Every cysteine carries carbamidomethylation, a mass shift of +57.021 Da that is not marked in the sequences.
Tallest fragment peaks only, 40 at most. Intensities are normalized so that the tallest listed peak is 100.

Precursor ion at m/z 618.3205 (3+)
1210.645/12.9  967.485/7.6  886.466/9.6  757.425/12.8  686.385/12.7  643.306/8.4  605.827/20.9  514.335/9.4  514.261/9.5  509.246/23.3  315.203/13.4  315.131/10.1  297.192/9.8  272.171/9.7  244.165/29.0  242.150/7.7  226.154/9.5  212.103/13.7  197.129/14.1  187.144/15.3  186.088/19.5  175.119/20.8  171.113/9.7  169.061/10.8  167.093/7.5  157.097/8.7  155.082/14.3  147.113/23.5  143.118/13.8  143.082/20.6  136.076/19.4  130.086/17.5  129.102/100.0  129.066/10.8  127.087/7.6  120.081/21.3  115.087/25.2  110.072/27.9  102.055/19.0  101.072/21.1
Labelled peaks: [(147.113, "y1+ +K"), (244.165, "y2+ +P"), (315.203, "y3+ +A"), (514.335, "y5+ +AK"), (686.385, "y7+ +GN[+0.9840]"), (757.425, "y8+ +A"), (886.466, "y9+ +E"), (1210.645, "y13+"), (605.827, "y13++"), (143.082, "b2+ +AA"), (242.150, "b3+ +V"), (643.306, "b7+"), (967.485, "b11+"), (129.102, "y1-H2O+"), (130.086, "y1-NH3+"), (226.154, "y2-H2O+"), (297.192, "y3-H2O+"), (115.087, "a2+"), (212.103, "internal PGG"), (315.131, "internal GQE"), (101.072, "immonium Q"), (102.055, "immonium E")]
Rank 1: AAVGQESPGGLEAGN[+0.9840]AKAPK
Match probability: 99%
PTMs: deamidation on N15
Theoretical neutral mass: 1851.9327 Da
Mass error: +3.8 ppm
Neutral mass: 1851.940 Da
Stretches of unproven order: G4-S7, P8-L11, G14-N15, A16-K17

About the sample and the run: Source species: Homo sapiens. The digest was prepared with trypsin. For these spectra the fragmentation method was HCD.